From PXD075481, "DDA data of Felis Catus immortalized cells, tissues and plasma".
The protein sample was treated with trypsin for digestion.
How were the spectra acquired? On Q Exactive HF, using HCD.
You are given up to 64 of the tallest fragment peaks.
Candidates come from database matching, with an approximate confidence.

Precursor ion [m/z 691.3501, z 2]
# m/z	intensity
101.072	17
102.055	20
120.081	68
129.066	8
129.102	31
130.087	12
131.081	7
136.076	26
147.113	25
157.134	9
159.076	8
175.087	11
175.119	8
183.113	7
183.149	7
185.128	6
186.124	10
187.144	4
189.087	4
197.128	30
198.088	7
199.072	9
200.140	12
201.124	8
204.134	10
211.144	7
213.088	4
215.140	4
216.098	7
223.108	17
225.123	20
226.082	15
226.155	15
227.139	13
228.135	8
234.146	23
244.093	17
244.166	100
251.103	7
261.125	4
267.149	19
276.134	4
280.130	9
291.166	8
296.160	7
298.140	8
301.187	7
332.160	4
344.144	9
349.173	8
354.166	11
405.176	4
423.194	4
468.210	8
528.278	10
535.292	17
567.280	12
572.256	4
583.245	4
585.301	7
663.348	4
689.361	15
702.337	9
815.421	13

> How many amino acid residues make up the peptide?
12 residues.

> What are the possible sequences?
(-17.03)-QLENVLDDLDPK
ID confidence: near certain, 99%
Could also be: nothing close

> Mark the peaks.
{"y2": 244.166, "y1-18": 129.102, "a2": 197.128, "y1": 147.113, "b2": 225.123, "immonium E": 102.055, "immonium Q": 101.072, "y2-18": 226.155, "y7": 815.421, "y2-17": 227.139, "b5": 567.280, "y1-17": 130.087, "b3": 354.166, "y6": 702.337, "internal LDD": 344.144, "b4": 468.210, "b6-17": 663.348}

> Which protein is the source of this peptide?
Tropomodulin 2 (NANS, A0ABI7ZPZ1), residues 31 to 42.

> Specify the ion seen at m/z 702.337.
What appears at m/z 702.337 is y6, namely the last 6 residues (DDLDPK), charge 1+.